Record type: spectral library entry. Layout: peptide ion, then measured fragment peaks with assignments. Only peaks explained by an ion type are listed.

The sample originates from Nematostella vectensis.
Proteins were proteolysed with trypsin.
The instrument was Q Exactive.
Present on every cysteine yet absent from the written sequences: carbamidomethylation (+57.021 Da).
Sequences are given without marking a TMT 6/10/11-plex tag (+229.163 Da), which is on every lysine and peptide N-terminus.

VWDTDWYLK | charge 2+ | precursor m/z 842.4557
• [136.075,6] imm. Y
• [159.091,8] imm. W
• [230.170,100] tag ion
• [301.243,31] a1
• [302.113,3] int(WD)
• [329.238,41] b1
• [350.149,1] int(WY)
• [376.275,42] y1
• [403.160,2] int(WDT)
• [487.322,3] a2
• [489.359,25] y2
• [515.317,9] b2
• [518.187,3] int(WDTD)
• [630.343,36] b3
• [652.421,17] y3
• [731.390,4] b4
• [821.469,1] y4-17
• [828.406,2] b5-18
• [833.452,5] prec-18^2+
• [838.499,33] y4
• [846.417,46] b5
• [953.528,6] y5
• [1004.501,6] a6
• [1032.496,14] b6
• [1054.575,18] y6
• [1167.563,4] a7
• [1169.601,9] y7
• [1195.559,13] b7
• [1308.644,6] b8
• [1355.681,18] y8
Reliability: 0.90